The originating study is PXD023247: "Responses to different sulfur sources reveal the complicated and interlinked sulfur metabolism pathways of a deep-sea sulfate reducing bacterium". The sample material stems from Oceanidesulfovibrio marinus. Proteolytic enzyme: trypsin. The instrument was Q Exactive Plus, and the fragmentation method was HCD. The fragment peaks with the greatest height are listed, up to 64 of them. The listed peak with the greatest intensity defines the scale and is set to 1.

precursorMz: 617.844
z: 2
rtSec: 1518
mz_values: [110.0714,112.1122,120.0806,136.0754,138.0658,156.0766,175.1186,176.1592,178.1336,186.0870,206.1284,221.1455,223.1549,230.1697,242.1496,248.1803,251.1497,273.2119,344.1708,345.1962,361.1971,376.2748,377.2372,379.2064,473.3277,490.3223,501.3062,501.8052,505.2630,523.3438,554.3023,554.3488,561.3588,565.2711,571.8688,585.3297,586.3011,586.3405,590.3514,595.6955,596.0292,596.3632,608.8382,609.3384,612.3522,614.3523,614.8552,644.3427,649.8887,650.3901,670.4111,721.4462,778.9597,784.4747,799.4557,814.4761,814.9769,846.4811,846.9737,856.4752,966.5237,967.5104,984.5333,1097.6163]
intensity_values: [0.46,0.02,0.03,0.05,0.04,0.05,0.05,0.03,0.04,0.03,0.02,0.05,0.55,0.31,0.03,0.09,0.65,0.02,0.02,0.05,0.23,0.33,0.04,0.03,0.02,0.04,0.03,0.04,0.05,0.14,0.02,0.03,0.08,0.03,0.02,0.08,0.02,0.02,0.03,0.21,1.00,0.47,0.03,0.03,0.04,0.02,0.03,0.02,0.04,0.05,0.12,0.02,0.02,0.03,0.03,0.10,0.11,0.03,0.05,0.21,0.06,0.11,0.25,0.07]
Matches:
* HLQGEFFK[+229.1629]	99%
PTMs: a TMT 6/10/11-plex tag on K8 | Elemental formula: C56[13C]4H88N13[15N]O14 | Calculated mass: 1233.6709 Da | Explained intensity: 53% | Cleavages seen: 7 of 7 | Protein: Branched-chain-amino-acid aminotransferase (ilvE, A0A6P1ZGY0) | Residues: 281-288 | Organism: Oceanidesulfovibrio marinus | Neutral mass: 1233.673 Da
Interpreted peaks: b2 251.1497, a2 223.1549, H immonium 110.0714, y1 376.2748, tag ion 230.1697, y6 984.5333, b3-H2O 361.1971, y5 856.4752, y2 523.3438, y3 670.4111, y6-NH3 967.5104, y7 1097.6163, y6-H2O 966.5237, internal LQ 242.1496, y4 799.4557, F immonium 120.0806, b3 379.2064, internal QG 186.0870, b5 565.2711, parent-H2O^2+ M+1 609.3384, parent-H2O^2+ 608.8382